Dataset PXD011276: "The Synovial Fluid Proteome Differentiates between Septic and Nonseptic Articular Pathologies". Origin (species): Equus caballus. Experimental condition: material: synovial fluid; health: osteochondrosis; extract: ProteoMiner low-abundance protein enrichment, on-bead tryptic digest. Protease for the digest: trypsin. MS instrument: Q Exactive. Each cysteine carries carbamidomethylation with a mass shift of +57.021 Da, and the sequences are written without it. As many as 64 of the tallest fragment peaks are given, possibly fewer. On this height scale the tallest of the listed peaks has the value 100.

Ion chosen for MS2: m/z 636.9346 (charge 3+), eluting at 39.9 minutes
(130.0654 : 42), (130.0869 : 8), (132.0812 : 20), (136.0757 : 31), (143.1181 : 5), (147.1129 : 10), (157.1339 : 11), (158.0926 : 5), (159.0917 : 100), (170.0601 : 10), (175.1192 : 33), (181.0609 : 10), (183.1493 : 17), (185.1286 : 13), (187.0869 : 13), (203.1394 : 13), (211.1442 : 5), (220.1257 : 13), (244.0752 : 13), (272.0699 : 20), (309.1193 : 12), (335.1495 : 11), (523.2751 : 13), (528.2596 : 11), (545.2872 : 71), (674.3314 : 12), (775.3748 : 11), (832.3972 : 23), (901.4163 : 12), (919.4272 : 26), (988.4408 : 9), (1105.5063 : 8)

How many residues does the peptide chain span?
A total of 16 residues.

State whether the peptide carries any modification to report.
Negative.

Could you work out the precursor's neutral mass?
1907.782 Da, found by subtracting 1.00728 from the m/z and multiplying the difference by 3.

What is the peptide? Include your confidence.
ECQDDGVWSGTEPICR - 99%

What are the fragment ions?
y1-NH3+: 158.0926
Imm-W: 159.0917
y1+: 175.1192
int. PI-CO: 183.1493
int. PI: 211.1442
b2-H2O+: 272.0699
y2+: 335.1495
y4-NH3+: 528.2596
y4+: 545.2872
y5+: 674.3314
y6+: 775.3748
y7+: 832.3972
y8-H2O+: 901.4163
y8+: 919.4272
y9+: 1105.5063

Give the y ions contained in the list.
y1, y2, y4, y5, y6, y7, y8 and y9.

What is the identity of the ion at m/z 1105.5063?
You are looking at y9+ at m/z 1105.5063, which corresponds to the last 9 residues (WSGTEPICR), charge 1+.

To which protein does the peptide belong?
Complement C2 (C2, A0A3Q2IDE0), residues 58 to 73.

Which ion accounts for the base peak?
The ion observed at m/z 159.0917 is Imm-W. It represents the immonium ion of tryptophan.